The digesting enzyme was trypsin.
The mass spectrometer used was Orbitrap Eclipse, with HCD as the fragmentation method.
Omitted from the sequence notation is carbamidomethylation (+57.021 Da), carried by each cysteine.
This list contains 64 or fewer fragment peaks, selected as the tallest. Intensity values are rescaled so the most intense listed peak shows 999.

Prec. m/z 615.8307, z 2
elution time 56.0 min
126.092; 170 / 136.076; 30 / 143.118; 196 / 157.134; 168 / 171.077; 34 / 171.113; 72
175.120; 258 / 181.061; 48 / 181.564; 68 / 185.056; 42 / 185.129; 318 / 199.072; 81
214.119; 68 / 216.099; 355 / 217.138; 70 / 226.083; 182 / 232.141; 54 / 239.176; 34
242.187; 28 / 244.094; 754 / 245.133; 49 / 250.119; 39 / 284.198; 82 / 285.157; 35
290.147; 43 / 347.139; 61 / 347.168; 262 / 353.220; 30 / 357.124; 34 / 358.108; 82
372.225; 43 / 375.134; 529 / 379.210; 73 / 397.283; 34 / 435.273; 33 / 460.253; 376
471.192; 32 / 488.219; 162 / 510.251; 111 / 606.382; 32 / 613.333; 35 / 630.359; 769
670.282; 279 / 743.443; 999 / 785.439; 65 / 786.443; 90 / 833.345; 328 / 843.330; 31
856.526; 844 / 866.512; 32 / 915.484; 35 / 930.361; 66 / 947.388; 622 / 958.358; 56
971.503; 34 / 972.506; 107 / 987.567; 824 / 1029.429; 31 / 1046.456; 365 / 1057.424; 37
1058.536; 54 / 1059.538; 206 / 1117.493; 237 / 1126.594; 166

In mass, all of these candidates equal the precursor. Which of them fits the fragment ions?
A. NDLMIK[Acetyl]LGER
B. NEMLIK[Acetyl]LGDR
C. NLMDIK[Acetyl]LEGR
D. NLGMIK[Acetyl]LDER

Option B.

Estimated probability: 99%
Annotated peaks:
126.09,immonium K(ac)-NH3
143.12,immonium K(ac)
171.11,int. LG
175.12,y1
216.10,a2
217.14,int. ML-CO
226.08,b2-H2O
244.09,b2
245.13,int. ML
284.20,int. IK[Acetyl]
290.15,y2
347.14,a3
347.17,y3
357.12,b3-H2O
358.11,b3-NH3
372.23,y6++
375.13,b3
397.28,int. LIK[Acetyl]
460.25,y4
471.19,b4-NH3
488.22,b4
613.33,y5-NH3
630.36,y5
743.44,y6
856.53,y7
987.57,y8